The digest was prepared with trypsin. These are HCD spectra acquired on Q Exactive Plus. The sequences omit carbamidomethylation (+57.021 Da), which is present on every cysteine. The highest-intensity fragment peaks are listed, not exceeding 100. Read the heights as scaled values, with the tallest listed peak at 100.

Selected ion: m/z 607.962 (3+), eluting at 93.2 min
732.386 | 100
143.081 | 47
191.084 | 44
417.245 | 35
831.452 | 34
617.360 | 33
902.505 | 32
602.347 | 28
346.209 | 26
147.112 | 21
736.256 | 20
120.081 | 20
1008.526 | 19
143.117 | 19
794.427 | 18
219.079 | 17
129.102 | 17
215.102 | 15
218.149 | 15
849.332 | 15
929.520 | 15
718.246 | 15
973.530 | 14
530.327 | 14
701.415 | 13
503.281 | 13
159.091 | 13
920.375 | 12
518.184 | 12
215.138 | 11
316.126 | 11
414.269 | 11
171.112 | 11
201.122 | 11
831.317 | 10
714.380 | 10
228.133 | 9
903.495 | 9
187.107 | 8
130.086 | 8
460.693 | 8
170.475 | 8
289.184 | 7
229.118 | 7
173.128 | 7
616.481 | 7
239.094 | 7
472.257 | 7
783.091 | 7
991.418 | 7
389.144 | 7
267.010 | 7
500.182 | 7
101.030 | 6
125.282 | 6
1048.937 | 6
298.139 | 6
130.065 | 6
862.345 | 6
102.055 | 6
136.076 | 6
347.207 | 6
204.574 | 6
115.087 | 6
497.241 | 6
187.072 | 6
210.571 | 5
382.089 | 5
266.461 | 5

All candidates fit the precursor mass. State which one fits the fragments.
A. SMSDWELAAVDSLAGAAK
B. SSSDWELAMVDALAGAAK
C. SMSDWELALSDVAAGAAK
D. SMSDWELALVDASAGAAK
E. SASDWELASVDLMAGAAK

Answer A: SMSDWELAAVDSLAGAAK. The number of matched b and y ions is 16 for A, 6 for B, 11 for C, 11 for D and 5 for E.

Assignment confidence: 0.99
Assigned peaks:
ion	m/z
immonium E	102.055
internal-AA-CO	115.087
y(1)-H2O	129.102
y(1)-NH3	130.086
internal-AA	143.081
internal-AV-CO	143.117
y(1)	147.112
immonium W	159.091
internal-AV	171.112
internal-VD-CO	187.107
a(2)	191.084
y(2)-NH3	201.122
internal-VD	215.102
y(2)	218.149
b(2)	219.079
y(3)	289.184
internal-WE	316.126
y(4)	346.209
internal-SDW	389.144
y(5)	417.245
internal-SDWE	518.184
y(6)	530.327
y(7)	617.360
y(8)-H2O	714.380
b(6)-H2O	718.246
y(8)	732.386
b(6)	736.256
y(9)	831.452
b(7)	849.332
y(10)	902.505
b(8)	920.375
y(11)	973.530
b(9)	991.418